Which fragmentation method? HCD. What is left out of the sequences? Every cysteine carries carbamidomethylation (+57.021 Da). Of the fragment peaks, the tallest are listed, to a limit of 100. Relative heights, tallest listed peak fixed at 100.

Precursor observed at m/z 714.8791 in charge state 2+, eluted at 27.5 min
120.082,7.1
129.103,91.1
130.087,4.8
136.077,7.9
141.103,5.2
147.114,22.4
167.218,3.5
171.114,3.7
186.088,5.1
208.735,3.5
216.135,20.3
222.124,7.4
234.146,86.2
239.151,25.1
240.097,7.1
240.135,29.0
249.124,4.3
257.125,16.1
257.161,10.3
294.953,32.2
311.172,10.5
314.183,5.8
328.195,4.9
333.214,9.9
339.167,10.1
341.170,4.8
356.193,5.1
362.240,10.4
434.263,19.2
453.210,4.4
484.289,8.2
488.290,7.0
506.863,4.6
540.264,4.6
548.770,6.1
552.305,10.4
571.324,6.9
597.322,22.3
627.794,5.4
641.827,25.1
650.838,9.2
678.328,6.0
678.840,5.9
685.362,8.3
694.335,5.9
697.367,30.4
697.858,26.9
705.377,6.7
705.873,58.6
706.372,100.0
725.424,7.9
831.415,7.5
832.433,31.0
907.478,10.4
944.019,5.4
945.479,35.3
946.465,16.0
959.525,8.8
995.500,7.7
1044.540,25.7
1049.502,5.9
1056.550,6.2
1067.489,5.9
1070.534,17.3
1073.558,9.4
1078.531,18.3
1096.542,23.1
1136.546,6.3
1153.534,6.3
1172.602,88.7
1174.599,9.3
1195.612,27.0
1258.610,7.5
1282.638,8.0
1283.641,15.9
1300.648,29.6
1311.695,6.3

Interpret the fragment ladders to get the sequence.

The 2+ precursor at m/z 714.8791 corresponds to a neutral mass of 1427.744 Da.

Take water plus a proton (19.018) as the start and read the y series from the C-terminus:
y1 147.114: +128.096 = K
y2 234.146: +87.032 = S
y3 333.214: +99.068 = V
y4 434.263: +101.049 = T
y5 597.322: +163.059 = Y
y7 831.415: +234.093 = maybe A + Y, or F + S, or H + P; order not shown
y9 1044.540: +213.125 = maybe G + R, or N + V; order not shown
y 1172.602: +128.062 = maybe Q, or A + G; order not shown
y 1300.648: +128.046 = Q
From the last y ion up to MH+: 128.10 = K

b fragments, read from the N-terminus, starting with one proton (1.007):
b2 257.161: +256.154 = maybe K + Q; order not shown
b3 314.183: +57.022 = G
b5 484.289: +170.106 = maybe A + V, or G + L/I; order not shown
b7 685.362: +201.073 = maybe N + S; order not shown
b8 832.433: +147.071 = F
b9 995.500: +163.067 = Y
b10 1096.542: +101.042 = T
b11 1195.612: +99.070 = V
b12 1282.638: +87.026 = S
Gap between the last b ion and the whole peptide (MH+, less water): 128.10 = K

Across the two ladders, b 314.183 to the complement of y 1044.540: 71.04 = A
Across the two ladders, b 484.289 to the complement of y 1044.540: 99.07 = V
Across the two ladders, b 484.289 to the complement of y 831.415: 114.05 = N
Across the two ladders, b 685.362 to the complement of y 831.415: 87.02 = S

KQGAVNSFYTVSK, calculated mass 1427.741 Da, is the peptide that was matched.

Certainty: 0.99
Explained peaks:
Imm-F	120.08
y1-H2O+	129.10
y1-NH3+	130.09
Imm-Y	136.08
y1+	147.11
int. AV	171.11
int. QG	186.09
y2-H2O+	216.14
y2+	234.15
b2-H2O+	239.15
b2-NH3+	240.14
int. QGA	257.13
b2+	257.16
b3+	314.18
y3+	333.21
int. QGAV	356.19
y4+	434.26
b5+	484.29
b10-NH3++	540.26
b10++	548.77
y5+	597.32
b12++	641.83
y12++	650.84
b7+	685.36
parent-H2O++	705.87
parent-NH3++	706.37
y7+	831.42
b8+	832.43
y8+	945.48
b9+	995.50
y9+	1044.54
b10-H2O+	1078.53
b10+	1096.54
y11+	1172.60
b11+	1195.61
b12+	1282.64
y12-NH3+	1283.64
y12+	1300.65